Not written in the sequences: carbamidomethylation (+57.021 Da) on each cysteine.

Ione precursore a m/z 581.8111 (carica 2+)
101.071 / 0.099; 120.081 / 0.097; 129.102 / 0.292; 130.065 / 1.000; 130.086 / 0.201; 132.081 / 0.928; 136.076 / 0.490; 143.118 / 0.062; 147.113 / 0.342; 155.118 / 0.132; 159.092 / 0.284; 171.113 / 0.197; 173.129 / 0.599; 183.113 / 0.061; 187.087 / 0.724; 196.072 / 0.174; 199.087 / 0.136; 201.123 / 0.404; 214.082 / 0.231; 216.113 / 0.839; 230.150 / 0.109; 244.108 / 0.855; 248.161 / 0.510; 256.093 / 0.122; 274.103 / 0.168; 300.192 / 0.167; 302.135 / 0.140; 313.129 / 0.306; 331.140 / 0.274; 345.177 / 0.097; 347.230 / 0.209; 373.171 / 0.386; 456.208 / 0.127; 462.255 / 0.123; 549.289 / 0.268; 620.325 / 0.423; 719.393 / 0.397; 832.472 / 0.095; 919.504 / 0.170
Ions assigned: y1 +K (147.113) | y2 +T (248.161) | y3 +V (347.230) | y4 +D (462.255) | y5 +S (549.289) | y6 +A (620.325) | y7 +V (719.393) | y8 +I (832.472) | y9 +S (919.504) | b2 +GW (244.108) | b3 +S (331.140) | y1-H2O (129.102) | y1-NH3 (130.086) | y2-H2O (230.150) | b3-H2O (313.129) | a2 (216.113) | VA-CO internal (143.118) | VA internal (171.113) | SI-CO internal (173.129) | SI-H2O internal (183.113) | SI internal (201.123) | ASD-H2O internal (256.093) | ASD internal (274.103) | SIV internal (300.192) | SDV internal (302.135) | VASD internal (373.171) | Imm-W (159.092)
Best hit: GWSIVASDVTK
Probability: 99%
Alternatives: none close
Formula: C52H83N13O17; Theoretical neutral mass: 1161.6030 Da; Precursor mass error: +4.0 ppm; Explained intensity: 65%; Backbone bonds with an ion: 9 of 10; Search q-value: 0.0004; Source protein: Titin (Ttn, A2ASS6); Location: 19836-19846; Species: Mus musculus

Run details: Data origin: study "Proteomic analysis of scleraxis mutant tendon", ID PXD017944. organism=Mus musculus. Recorded for this sample: material: plantaris tendon; genotype: scleraxis mutant; treatment: mechanical overload; time: 7 days overload; extract: 4 M guanidine-HCl soluble fraction. Peptides were generated by digestion with trypsin. Instrument of acquisition: Q Exactive.